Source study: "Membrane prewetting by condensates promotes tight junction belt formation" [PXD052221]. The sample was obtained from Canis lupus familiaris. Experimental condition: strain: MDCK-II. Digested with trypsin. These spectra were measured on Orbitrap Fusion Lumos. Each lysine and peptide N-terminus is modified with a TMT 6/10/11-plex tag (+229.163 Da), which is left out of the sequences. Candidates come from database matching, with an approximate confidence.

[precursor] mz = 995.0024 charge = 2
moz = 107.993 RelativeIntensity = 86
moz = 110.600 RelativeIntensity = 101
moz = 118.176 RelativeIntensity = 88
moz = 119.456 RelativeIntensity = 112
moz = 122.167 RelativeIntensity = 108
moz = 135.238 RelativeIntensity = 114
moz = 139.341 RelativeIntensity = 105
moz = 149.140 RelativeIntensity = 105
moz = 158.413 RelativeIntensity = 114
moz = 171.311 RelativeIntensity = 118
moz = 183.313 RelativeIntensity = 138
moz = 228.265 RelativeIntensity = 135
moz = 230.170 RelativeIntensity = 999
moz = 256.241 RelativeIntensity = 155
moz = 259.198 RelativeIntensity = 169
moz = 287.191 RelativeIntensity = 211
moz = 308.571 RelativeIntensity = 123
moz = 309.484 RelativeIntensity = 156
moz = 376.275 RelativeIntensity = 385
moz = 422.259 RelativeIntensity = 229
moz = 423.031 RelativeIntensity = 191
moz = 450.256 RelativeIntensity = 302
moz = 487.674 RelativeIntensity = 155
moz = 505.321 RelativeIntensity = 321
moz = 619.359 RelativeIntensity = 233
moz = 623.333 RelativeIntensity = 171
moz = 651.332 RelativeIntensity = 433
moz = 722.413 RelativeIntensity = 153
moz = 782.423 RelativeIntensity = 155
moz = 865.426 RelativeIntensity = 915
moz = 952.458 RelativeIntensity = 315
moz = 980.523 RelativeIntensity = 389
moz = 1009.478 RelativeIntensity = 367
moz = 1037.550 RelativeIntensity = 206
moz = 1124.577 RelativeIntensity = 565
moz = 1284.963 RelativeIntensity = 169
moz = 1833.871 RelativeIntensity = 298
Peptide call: GYGGSVDSGPTYNEK (prob. 0.99)
Monoisotopic mass: 1987.9893 Da | Precursor error: +0.5 ppm | Matched intensity: 70% | Backbone bonds with an ion: 10 of 14 | Source protein: ADAM metallopeptidase domain 9 (ADAM9, A0A8C0N948) | Location: 696-710 | Organism: Canis lupus | Neutral mass: 1987.990 Da
Matched peaks:
tag ion: 230.170
a1: 259.198
b1: 287.191
y1: 376.275
a2: 422.259
b2: 450.256
y2: 505.321
y3: 619.359
a5: 623.333
b5: 651.332
y4: 782.423
b7: 865.426
b8: 952.458
y6: 980.523
b9: 1009.478
y7: 1037.550
y8: 1124.577